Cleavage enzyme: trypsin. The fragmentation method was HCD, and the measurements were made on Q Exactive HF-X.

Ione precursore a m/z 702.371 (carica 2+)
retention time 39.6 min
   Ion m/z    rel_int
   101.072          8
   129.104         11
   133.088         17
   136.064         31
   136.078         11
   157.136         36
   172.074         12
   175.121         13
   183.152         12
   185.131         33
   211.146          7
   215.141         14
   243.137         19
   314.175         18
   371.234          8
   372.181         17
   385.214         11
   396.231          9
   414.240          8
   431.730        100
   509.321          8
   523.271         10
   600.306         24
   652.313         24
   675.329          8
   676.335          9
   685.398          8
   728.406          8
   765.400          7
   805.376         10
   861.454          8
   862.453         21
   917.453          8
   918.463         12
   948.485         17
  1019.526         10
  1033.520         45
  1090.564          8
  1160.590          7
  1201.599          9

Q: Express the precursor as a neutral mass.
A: Neutral mass: 1402.727 Da; formula: (m/z − 1.00728) × 2.

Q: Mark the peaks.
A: 157.136 [a2]; 185.131 [b2]; 600.306 [y6]; 314.175 [b3]; 948.485 [y9]; 136.078 [imm. Y]; 385.214 [b4]; 1019.526 [y10]; 1201.599 [b12]; 676.335 [b7]; 1090.564 [y11]; 101.072 [imm. Q]; 728.406 [y7]

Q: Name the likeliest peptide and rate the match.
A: AIEAAGYKPGQDIA
P(correct): 0.99
Competing matches: none

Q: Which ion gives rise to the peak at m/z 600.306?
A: The peak at m/z 600.306 is the ion y6, which here means the last 6 residues (PGQDIA), charge 1+.

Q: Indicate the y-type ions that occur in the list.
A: y6, y7, y9, y10 and y11.

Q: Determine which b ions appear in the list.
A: b2, b3, b4, b7 and b12.

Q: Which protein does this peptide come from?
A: Enolase (eno, A0AB35G0D6, Leuconostoc gelidum), residues 226 to 239; the same sequence is also encoded elsewhere (other genes: 1).